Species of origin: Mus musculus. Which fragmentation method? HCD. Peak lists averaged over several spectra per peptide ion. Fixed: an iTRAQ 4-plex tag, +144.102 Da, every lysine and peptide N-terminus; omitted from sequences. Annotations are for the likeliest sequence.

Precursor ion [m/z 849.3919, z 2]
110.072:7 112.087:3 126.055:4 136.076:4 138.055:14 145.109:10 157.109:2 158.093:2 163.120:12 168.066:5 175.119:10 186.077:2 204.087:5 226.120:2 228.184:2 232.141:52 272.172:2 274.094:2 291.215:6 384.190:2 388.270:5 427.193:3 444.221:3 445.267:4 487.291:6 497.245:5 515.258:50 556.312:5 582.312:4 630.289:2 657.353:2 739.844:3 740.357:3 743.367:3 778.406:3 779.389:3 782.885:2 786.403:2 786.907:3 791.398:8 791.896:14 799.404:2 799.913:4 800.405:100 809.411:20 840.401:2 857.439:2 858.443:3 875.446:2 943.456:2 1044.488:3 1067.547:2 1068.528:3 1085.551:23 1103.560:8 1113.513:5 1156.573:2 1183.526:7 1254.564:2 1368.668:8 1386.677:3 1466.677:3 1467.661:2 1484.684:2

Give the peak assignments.
175.12: y1+, 232.14: y2+, 444.22: y4+, 515.26: y5+, 630.29: y6+, 743.37: y7+, 943.46: y9+, 1044.49: y10+, 487.29: b2+, 1183.53: b8+, 1254.56: b9+, 157.11: y1-H2O+, 158.09: y1-NH3+, 427.19: y4-NH3+, 497.25: y5-H2O+, 1113.51: y11-H3PO4+, 556.31: b3-H3PO4+, 657.35: b4-H3PO4+, 857.44: b6-H3PO4+, 1085.55: b8-H3PO4+, 1156.57: b9-H3PO4+, 1368.67: b11-H3PO4+, 800.41: p-H3PO4++, 112.09: imm R-NH3, 145.11: intact tag

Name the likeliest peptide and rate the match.
WRS[Phospho]TAEIDAPDGR
Estimated confidence: probable, 95%

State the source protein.
Dapper homolog 3 (Dact3, Q0PHV7), residues 454 to 466.

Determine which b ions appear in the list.
b2, b8 and b9.